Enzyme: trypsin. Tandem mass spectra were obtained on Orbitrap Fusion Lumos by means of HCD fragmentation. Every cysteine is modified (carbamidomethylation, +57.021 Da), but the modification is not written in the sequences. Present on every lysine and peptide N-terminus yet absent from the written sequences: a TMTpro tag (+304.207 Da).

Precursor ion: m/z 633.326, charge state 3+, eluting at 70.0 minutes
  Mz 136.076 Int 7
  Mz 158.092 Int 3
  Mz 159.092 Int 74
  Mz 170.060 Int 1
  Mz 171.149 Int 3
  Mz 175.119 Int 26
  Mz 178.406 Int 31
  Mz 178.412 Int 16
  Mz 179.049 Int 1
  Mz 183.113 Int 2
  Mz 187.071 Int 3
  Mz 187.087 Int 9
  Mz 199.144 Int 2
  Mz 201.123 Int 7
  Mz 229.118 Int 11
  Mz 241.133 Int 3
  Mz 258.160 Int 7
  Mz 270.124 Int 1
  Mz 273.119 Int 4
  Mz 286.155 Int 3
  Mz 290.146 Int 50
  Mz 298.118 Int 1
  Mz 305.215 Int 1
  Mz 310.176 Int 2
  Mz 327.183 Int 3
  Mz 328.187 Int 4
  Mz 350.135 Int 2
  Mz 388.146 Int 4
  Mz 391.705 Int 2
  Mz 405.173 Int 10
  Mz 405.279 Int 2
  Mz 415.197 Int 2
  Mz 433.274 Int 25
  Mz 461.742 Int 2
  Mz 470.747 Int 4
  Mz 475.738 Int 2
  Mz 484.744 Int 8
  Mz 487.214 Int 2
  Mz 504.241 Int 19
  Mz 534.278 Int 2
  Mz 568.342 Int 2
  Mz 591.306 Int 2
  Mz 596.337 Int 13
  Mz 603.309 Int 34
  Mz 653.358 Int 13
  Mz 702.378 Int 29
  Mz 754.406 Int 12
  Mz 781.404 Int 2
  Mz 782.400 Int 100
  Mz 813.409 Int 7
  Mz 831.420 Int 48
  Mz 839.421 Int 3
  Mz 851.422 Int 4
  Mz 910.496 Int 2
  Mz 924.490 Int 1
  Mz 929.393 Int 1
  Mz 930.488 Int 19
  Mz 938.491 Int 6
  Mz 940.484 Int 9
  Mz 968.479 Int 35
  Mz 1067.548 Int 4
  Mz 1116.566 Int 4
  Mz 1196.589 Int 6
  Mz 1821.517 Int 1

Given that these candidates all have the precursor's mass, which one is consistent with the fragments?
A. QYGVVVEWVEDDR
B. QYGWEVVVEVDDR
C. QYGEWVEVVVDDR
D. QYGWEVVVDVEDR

Option: C; peptide: QYGEWVEVVVDDR. Matched b and y ions: 6 for A, 12 for B, 16 for C and 10 for D.

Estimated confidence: almost certain
Peak labels:
* 175.12 = y1
* 290.15 = y2
* 405.17 = y3
* 504.24 = y4
* 603.31 = y5
* 702.38 = y6
* 831.42 = y7
* 930.49 = y8
* 1116.57 = y9
* 433.27 = b1
* 596.34 = b2
* 653.36 = b3
* 782.40 = b4
* 968.48 = b5
* 1067.55 = b6
* 1196.59 = b7
* 158.09 = y1-NH3
* 273.12 = y2-NH3
* 388.15 = y3-NH3
* 487.21 = y4-NH3
* 813.41 = y7-H2O
* 405.28 = a1
* 568.34 = a2
* 754.41 = a4
* 940.48 = a5
* 171.15 = internal-VV-CO
* 187.07 = internal-GE
* 199.14 = internal-VV
* 201.12 = internal-VE-CO
* 229.12 = internal-VE
* 258.16 = internal-WV-CO
* 286.16 = internal-WV
* 310.18 = internal-VEV-H2O
* 328.19 = internal-VEV
* 350.14 = internal-YGE
* 415.20 = internal-EWV
* 136.08 = immonium Y
* 159.09 = immonium W
* 305.22 = whole tag